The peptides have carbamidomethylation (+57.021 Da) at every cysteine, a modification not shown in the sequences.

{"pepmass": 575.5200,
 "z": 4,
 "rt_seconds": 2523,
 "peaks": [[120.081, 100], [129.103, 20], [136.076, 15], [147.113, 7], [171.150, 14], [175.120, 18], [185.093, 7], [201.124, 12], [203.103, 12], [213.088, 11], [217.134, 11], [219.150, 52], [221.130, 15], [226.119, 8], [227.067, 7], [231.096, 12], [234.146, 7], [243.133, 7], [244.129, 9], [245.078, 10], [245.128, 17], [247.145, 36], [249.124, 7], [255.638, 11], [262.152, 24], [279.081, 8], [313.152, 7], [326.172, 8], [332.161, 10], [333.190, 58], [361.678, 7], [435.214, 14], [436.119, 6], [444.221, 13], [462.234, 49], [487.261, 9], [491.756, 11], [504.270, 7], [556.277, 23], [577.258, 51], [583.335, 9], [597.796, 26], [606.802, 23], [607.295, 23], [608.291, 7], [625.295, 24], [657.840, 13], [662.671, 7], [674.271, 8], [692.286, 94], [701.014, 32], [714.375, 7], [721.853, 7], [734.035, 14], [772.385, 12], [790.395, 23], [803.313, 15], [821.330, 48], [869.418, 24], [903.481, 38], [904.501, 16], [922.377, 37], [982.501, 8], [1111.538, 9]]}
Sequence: DKNTPSPFIETFTEDDEASR - 0.90
Molecular formula: C98H147N25O39
Precursor mass error: +9.6 ppm
Protein match: Glutamate--cysteine ligase catalytic subunit (GCLC, P48506)
Location: 210-229
Taxon: Homo sapiens
Annotation: 175.12 -> y1 | 262.15 -> y2 | 333.19 -> y3 | 462.23 -> y4 | 577.26 -> y5 | 692.29 -> y6 | 821.33 -> y7 | 922.38 -> y8 | 244.13 -> b2 | 556.28 -> b5 | 444.22 -> b8^2 | 245.13 -> y2-NH3 | 674.27 -> y6-H2O | 803.31 -> y7-H2O | 226.12 -> b2-H2O | 625.30 -> b6-H2O | 313.15 -> b6-H2O^2 | 361.68 -> b7-H2O^2 | 869.42 -> b8-H2O | 435.21 -> b8-H2O^2 | 982.50 -> b9-H2O | 491.76 -> b9-H2O^2 | 1111.54 -> b10-H2O | 606.80 -> b11-H2O^2 | 607.30 -> b11-NH3^2 | 185.09 -> int PS | 221.13 -> int TF-CO | 227.07 -> int ED-H2O | 243.13 -> int IE | 245.08 -> int ED | 249.12 -> int TF | 332.16 -> int SPF | 487.26 -> int PFIE | 120.08 -> imm(F)

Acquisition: The sample was prepared from Homo sapiens. Cleavage enzyme: trypsin. Spectra were acquired by HCD fragmentation.